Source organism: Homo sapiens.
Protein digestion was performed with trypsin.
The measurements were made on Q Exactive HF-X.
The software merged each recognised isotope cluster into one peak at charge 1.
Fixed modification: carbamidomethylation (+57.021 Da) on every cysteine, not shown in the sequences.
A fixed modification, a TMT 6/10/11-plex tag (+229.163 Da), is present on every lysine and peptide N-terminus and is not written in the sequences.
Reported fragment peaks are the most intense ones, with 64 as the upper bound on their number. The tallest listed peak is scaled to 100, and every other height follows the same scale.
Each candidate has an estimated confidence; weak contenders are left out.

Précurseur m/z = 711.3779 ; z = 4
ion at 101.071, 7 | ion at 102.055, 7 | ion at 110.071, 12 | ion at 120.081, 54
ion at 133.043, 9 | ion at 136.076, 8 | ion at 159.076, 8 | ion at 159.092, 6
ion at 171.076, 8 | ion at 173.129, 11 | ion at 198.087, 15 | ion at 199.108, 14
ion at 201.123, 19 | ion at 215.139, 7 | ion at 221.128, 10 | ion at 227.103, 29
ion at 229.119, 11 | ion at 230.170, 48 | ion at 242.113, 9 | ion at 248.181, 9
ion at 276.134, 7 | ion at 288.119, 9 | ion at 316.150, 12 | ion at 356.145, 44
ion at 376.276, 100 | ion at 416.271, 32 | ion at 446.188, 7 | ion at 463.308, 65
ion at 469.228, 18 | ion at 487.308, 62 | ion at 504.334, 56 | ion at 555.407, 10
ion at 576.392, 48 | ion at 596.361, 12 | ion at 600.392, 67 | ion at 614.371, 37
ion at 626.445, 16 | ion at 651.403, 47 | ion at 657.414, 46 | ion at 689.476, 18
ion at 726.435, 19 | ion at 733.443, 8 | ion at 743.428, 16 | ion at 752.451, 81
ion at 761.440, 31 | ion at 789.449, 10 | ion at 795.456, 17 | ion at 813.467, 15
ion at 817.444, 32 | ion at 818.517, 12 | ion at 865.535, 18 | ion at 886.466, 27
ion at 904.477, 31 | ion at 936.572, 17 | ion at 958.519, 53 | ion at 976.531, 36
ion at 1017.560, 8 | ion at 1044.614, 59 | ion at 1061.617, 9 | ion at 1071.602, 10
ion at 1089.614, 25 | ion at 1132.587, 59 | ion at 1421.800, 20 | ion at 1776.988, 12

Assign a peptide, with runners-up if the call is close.
GSLLGCSIDITSAADSEAITFQK [0.99]

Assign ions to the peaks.
immonium Q (101.071), immonium E (102.055), immonium F (120.081), immonium C(cam) (133.043), int(SA) (159.076), int(SL-CO) (173.129), int(SL) (201.123), int(IT) (215.139), int(ID) (229.119), whole tag (230.170), int(FQ) (276.134), int(SEA) (288.119), int(SID) (316.150), y1 (376.276), b3 (487.308), y2 (504.334), b4 (600.392), y3 (651.403), b5 (657.414), y4 (752.451), a6 (789.449), b6 (817.444), y5 (865.535), b7-H2O (886.466), b7 (904.477), y6 (936.572), b8 (1017.560), b9 (1132.587)

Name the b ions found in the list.
b3, b4, b5, b6, b7, b8 and b9.

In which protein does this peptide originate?
Calpain-2 catalytic subunit (CAPN2, P17655), residues 235 to 257.

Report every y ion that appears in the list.
y1, y2, y3, y4, y5 and y6.